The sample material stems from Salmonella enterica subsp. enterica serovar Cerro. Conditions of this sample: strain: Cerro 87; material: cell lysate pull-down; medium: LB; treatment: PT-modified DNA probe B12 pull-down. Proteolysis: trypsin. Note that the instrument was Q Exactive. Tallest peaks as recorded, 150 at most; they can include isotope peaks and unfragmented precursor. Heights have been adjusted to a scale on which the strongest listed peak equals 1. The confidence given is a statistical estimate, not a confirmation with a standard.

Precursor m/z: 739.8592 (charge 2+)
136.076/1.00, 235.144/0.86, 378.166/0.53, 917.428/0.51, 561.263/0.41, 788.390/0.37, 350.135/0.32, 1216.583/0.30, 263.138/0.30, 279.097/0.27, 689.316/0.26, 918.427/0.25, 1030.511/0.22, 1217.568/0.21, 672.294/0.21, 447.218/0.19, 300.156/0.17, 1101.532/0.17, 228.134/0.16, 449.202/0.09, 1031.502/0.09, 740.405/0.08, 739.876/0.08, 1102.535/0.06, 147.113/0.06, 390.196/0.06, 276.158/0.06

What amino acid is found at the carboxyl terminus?
K = lysine.

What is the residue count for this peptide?
Peptide length = 13 residues.

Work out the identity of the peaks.
136.076 immonium Y; 235.144 a2; 378.166 b3; 917.428 y8; 561.263 y5; 788.390 y7; 350.135 int. YDA; 1216.583 y11; 263.138 b2; 279.097 int. YD; 689.316 y6; 918.427 y8 M+1; 1030.511 y9; 672.294 y6-NH3; 447.218 y4; 300.156 int. DAL; 1101.532 y10; 228.134 int. VQ; 449.202 b4; 1102.535 y10 M+1; 147.113 y1; 390.196 y3; 276.158 y2

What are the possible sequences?
VYDALEVQNGNEK, 99%

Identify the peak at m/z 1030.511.
The ion y9 accounts for m/z 1030.511: the last 9 residues (LEVQNGNEK), charge 1+.

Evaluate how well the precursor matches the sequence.
Compared with the calculated m/z (739.8597), the error amounts to -0.7 ppm.

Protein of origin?
ATP synthase subunit beta (atpD, Q7CPE2, Salmonella typhimurium), residues 26 to 38; the same sequence is also encoded elsewhere (other genes: 4).

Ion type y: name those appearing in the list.
y1, y2, y3, y4, y5, y6, y7, y8, y9, y10 and y11.